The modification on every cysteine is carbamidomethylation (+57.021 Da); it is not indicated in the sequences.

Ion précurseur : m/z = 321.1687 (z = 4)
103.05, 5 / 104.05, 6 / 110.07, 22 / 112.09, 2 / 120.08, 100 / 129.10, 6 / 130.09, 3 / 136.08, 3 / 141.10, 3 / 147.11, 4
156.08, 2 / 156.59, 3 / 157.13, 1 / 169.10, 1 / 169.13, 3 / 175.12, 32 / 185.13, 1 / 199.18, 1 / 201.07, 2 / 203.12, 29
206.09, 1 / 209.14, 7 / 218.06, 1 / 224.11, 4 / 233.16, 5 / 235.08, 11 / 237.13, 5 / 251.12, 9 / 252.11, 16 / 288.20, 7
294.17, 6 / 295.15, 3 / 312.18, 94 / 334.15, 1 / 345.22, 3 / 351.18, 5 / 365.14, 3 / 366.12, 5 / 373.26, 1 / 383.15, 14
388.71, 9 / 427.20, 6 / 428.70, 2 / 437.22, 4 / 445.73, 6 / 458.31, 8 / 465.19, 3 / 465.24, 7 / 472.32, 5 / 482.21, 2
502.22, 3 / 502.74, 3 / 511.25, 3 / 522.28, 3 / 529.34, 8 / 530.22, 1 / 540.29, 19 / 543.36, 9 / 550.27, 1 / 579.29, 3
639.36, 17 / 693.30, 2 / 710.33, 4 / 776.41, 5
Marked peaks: 175.12 y(1) +R | 312.18 y(2) +H | 156.59 y(2)(2+) | 427.20 y(3) +D | 540.29 y(4) +L | 639.36 y(5) +V | 776.41 y(6) +H | 388.71 y(6)(2+) | 445.73 y(7)(2+) +N | 511.25 y(8)(2+) +M | 294.17 y(2)-H2O | 295.15 y(2)-NH3 | 522.28 y(4)-H2O | 437.22 y(7)-NH3(2+) | 502.74 y(8)-NH3(2+) | 233.16 a(2) | 209.14 internal HV-CO | 224.11 internal NH-CO | 237.13 internal HV | 252.11 internal NH | 351.18 internal NHV | 383.15 internal MNH | 465.24 internal HVLD | 482.21 internal MNHV | 530.22 internal FMNH | 104.05 M immonium | 110.07 H immonium | 112.09 R-NH3 immonium | 120.08 F immonium
Candidate sequences:
#1 IFMNHVLDHR: very high, 99%
Chemical formula: C57H88N18O14S | Precursor mass error: +0.7 ppm | Explained intensity: 72% | Backbone bonds with an ion: 8 of 9 | Order taken from the database: I1-F2

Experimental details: Conditions of this sample: organism: microbial mat metagenome (Epsilon- and Gammaproteobacteria); material: filamentous microbial biofilm; setting: shallow-water marine gas vent, about 3 m depth; extract: total protein, Laemmli buffer and urea, in-gel trypsin digest; method: label-free nanoLC-MS/MS, C18, Q Exactive HF, data-dependent acquisition. Proteins were proteolysed with trypsin.